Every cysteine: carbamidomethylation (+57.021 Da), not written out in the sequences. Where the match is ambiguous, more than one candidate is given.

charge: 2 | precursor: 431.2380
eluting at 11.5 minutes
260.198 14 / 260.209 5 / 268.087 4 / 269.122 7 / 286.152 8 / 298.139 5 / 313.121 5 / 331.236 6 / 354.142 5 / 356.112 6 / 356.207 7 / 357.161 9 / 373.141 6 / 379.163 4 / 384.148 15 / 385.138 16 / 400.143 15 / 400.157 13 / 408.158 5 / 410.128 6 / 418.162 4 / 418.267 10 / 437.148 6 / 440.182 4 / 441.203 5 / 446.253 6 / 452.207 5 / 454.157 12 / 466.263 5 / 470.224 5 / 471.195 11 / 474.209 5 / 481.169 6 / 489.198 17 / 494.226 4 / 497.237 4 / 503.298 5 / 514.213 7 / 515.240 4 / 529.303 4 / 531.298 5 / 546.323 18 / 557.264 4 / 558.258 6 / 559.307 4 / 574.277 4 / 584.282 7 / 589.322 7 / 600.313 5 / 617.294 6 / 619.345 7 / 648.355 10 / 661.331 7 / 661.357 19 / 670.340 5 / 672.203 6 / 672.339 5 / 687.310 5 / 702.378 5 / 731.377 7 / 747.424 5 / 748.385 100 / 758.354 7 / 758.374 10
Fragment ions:
y2 260.20
b3-H2O 298.14
y3 331.24
y4 418.27
b5-NH3 514.21
y5-NH3 529.30
y5 546.32
y6 661.36
y7 748.39
First choice: LSDQSAIK - confident, 99%
Elemental formula: C36H64N10O14
Precursor error: +1.3 ppm
Bond coverage: 6 of 7
Source protein: Surface antigen domain-containing protein (BruAb1_0440, Q57EU8)
Residues: 71-78
Organism: Brucella abortus

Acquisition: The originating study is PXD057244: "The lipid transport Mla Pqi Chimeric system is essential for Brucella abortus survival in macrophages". Sample from Brucella abortus. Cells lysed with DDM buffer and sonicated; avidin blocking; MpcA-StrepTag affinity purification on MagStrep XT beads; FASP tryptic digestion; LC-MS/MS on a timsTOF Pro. Sample details: material: cell lysate; extract: Strep-tag affinity pull-down of MpcA (MagStrep XT beads). The digest was prepared with trypsin. Note that the instrument was timsTOF Pro.